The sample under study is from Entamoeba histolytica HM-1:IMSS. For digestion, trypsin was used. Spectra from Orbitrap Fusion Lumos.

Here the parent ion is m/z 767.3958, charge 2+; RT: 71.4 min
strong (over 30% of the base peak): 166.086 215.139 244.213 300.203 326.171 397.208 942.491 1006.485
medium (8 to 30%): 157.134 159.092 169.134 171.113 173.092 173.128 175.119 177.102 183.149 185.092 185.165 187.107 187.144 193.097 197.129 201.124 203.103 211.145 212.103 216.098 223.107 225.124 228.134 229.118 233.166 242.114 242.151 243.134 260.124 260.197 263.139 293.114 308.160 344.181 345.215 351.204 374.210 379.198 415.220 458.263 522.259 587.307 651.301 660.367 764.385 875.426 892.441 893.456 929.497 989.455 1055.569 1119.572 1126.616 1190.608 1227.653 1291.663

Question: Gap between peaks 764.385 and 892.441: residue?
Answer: The residue matching the gap of 128.056 is glutamine (Q), residue mass 128.059.

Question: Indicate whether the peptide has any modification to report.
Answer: Yes, this peptide has oxidation on M11.

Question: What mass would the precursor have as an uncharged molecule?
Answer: That works out to 1532.777 Da: (m/z − 1.00728) × 2.

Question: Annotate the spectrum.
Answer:
a2 215.139
b2-H2O 225.124
b2 243.134
y2 260.197
b3-H2O 326.171
b3 344.181
b4-H2O 397.208
b4 415.220
y4-CH4SO 458.263
y4 522.259
y5-CH4SO 587.307
y5 651.301
y6 764.385
y7 892.441
y8-CH4SO 942.491
y8-NH3 989.455
y8 1006.485
y9-CH4SO 1055.569
y9 1119.572
y10-CH4SO 1126.616
y10 1190.608
y11-CH4SO 1227.653
y11 1291.663

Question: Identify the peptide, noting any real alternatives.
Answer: EITAINQLEDM[Oxidation]LK - near certain

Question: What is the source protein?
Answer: Saposin B-type domain-containing protein (EHI_186800, C4LVP7), residues 239 to 251.

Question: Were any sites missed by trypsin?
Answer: No.

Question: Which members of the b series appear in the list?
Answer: b2, b3 and b4.

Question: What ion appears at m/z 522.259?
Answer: m/z 522.259 represents y4, namely the last 4 residues (DMLK), charge 1+.